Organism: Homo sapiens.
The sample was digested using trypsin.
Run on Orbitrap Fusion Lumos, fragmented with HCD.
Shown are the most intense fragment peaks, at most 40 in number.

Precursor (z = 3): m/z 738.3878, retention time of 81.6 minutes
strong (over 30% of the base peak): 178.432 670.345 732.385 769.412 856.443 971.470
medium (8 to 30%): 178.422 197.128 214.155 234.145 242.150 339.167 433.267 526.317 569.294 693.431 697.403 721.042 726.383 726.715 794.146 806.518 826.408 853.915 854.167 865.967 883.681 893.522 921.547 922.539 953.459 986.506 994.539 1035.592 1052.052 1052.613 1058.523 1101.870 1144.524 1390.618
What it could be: {"QLNLKLLDNW(+3.99)DSVTSTFSK": "90%"}
Elemental formula: C98H157N25O33; Precursor mass error: +1.8 ppm; Matched intensity: 67%; Bonds covered: 9 of 18; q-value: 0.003; Source protein: Apolipoprotein A-I (APOA1, P02647); Protein positions: 65-83; Taxon: Homo sapiens; Precursor neutral mass: 2212.142 Da
Peak identities:
971.470  y9
670.345  y6
856.443  y8
732.385  precursor-18^3
769.412  y7
986.506  y17^2
214.155  a2
806.518  b7-17
569.294  y5
339.167  b3-17
1052.613  b9
921.547  b8-17
1035.592  b9-17
242.150  b2
234.145  y2
693.431  b6-17
953.459  y9-18
1390.618  y12
1144.524  y10-17